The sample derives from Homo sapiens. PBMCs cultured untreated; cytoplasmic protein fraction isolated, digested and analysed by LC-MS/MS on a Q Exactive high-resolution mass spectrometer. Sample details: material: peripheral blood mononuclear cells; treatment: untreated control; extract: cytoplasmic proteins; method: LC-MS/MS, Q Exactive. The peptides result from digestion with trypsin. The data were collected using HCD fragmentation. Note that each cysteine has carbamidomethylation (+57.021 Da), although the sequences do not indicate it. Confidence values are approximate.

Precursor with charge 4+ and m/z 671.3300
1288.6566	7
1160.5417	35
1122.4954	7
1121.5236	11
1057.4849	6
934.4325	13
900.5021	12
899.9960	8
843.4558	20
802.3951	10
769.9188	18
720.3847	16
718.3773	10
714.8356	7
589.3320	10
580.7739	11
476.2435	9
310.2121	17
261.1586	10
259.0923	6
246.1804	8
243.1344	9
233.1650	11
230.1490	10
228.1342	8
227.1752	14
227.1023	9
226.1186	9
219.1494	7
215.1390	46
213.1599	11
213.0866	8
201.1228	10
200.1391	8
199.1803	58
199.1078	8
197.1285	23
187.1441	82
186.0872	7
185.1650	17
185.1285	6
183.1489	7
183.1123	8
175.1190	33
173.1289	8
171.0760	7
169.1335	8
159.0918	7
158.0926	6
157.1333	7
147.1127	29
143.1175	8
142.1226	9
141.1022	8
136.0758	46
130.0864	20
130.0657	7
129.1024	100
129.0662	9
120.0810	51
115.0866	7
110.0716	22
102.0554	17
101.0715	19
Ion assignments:
ion	m/z
y1	175.12
y4	476.24
y5	589.33
y6	718.38
y8	934.43
y10	1160.54
y10^2+	580.77
y11	1288.66
y1-NH3	158.09
a1	129.10
immonium E	102.06
immonium Y	136.08
Potential peptides:
  (carb)-LITLEEEMTKYKPESEELTAER (prob. 45%)
  LITLEEEMTK(carb)YKPESEELTAER (prob. 25%)
  LITLEEEMTKYK(carb)PESEELTAER (prob. 20%)
Positional isomers that this scan does not fully resolve.
Species: Homo sapiens; Precursor neutral mass: 2681.291 Da